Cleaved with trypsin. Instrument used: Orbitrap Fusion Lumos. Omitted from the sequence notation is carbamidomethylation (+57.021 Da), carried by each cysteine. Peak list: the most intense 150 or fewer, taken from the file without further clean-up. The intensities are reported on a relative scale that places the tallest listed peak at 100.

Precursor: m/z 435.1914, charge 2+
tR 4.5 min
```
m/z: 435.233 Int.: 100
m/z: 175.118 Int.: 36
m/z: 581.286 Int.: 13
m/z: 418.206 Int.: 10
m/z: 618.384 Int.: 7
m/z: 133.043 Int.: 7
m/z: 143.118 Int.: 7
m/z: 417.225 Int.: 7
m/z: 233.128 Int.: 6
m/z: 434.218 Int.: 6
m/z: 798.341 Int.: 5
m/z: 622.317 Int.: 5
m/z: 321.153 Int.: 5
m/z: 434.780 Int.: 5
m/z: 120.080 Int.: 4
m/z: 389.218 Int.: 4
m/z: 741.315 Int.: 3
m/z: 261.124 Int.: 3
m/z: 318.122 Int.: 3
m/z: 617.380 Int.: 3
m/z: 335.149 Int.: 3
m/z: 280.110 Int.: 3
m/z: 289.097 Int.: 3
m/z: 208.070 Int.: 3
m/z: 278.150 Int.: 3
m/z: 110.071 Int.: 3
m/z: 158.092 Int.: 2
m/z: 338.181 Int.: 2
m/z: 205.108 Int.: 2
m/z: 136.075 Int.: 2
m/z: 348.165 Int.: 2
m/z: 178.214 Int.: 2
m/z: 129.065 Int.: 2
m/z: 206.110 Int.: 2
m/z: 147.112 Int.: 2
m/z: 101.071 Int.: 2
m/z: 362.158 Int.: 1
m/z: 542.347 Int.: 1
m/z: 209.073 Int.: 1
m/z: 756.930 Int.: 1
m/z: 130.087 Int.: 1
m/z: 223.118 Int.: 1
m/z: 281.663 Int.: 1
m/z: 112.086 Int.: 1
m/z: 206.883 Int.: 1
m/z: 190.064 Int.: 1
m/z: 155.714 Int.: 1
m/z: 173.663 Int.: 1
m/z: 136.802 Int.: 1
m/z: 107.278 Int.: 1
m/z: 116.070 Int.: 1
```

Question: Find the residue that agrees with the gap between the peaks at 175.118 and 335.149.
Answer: Between the peaks lies a gap of 160.031, matching cysteine (C) with carbamidomethylation, for which the residue mass is 160.031.

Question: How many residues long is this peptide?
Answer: 7 residues.

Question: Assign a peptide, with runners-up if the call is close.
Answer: AGCFVCR (confidence 0.98)

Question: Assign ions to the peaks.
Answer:
175.118: y1
581.286: y4
133.043: immonium C(cam)
798.341: y6
120.080: immonium F
741.315: y5
318.122: y2-17
335.149: y2
289.097: b3
158.092: y1-17
129.065: b2
101.071: a2
112.086: immonium R-17

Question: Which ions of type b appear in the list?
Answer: b2 and b3.

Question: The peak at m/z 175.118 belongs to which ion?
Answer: What appears at m/z 175.118 is y1, namely the last residue (R), charge 1+.